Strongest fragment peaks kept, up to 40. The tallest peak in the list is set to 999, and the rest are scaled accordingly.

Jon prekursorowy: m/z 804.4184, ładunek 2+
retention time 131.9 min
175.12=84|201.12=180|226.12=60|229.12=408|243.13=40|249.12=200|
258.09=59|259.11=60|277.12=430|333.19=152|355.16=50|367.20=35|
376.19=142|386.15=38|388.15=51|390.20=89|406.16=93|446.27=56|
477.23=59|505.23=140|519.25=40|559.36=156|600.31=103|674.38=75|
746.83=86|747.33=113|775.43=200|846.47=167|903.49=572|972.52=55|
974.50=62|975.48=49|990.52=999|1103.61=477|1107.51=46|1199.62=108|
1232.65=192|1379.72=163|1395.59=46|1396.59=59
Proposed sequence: VEFELSGATDLISAR
Confidence: 99%
Mass error: +1.2 ppm
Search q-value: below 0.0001
Observed mass: 1606.822 Da
Assignments: 175.12: y1; 201.12: a2; 229.12: b2; 243.13: internal EL; 249.12: internal EF-CO; 259.11: internal EF-H2O; 277.12: internal EF; 333.19: y3; 376.19: b3; 388.15: internal EFE-H2O; 390.20: internal FEL; 406.16: internal EFE; 446.27: y4; 477.23: a4; 505.23: b4; 519.25: internal EFEL; 559.36: y5; 674.38: y6; 775.43: y7; 846.47: y8; 903.49: y9; 990.52: y10; 1103.61: y11; 1232.65: y12; 1379.72: y13

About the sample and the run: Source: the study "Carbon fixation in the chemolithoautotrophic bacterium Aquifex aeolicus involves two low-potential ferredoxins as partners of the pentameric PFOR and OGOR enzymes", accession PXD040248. Sample organism: Aquifex aeolicus. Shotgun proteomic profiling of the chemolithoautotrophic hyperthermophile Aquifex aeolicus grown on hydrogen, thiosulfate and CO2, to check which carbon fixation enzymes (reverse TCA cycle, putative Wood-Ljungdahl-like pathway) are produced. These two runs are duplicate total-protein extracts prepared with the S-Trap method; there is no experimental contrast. The sample: strain: VF5; material: cells; medium: SME mineral medium with thiosulfate under H2/CO2; time: late exponential phase; extract: total protein extract (5% SDS), S-Trap digestion. For digestion, trypsin was used. Mass spectrometer: Q Exactive. Fragmentation method: HCD.